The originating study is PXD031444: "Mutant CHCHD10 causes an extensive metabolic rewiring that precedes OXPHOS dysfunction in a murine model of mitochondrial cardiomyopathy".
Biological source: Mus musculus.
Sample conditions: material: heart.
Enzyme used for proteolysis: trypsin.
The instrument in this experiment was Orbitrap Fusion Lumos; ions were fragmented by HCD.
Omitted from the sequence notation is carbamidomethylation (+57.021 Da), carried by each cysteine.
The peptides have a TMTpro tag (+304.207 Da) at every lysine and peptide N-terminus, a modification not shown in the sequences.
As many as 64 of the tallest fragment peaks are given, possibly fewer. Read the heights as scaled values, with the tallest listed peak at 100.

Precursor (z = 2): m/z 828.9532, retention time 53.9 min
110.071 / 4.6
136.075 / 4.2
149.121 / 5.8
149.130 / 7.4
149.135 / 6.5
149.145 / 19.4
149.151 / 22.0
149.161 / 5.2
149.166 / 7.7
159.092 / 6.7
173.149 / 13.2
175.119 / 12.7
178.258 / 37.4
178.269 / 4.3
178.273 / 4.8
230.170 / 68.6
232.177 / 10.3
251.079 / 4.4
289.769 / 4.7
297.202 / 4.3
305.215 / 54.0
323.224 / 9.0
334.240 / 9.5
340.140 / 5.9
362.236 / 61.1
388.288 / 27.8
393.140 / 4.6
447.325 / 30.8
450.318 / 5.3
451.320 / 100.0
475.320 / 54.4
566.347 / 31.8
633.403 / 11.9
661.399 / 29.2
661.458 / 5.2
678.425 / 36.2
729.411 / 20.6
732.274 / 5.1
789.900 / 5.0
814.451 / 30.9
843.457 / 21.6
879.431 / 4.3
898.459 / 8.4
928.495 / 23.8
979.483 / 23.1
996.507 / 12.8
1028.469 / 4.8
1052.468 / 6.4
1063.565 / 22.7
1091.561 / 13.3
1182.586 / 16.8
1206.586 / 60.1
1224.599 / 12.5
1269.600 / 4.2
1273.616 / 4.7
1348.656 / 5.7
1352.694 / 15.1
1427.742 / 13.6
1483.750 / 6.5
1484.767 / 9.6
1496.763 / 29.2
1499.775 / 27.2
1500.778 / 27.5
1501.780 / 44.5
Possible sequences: {"GIWH(ox)NYDK": "90%"}
Mods: oxidation on H4 | Formula: C64[13C]14H115N15[15N]4O20 | Explained intensity: 54% | From protein: Creatine kinase S-type, mitochondrial (Ckmt2, Q6P8J7) | Residues: 250-257 | Taxon: Mus musculus
Assignments:
- y1, 451.320
- y2, 566.347
- y3, 729.411
- y4, 843.457
- y5, 996.507
- y6, 1182.586
- b1, 362.236
- b2, 475.320
- b3, 661.399
- b4, 814.451
- b5, 928.495
- b6, 1091.561
- b7, 1206.586
- y5-NH3, 979.483
- a1, 334.240
- a2, 447.325
- a3, 633.403
- a6, 1063.565
- internal WH(ox), 340.140
- internal NYD, 393.140
- imm. H, 110.071
- imm. Y, 136.075
- imm. W, 159.092
- cleaved tag, 305.215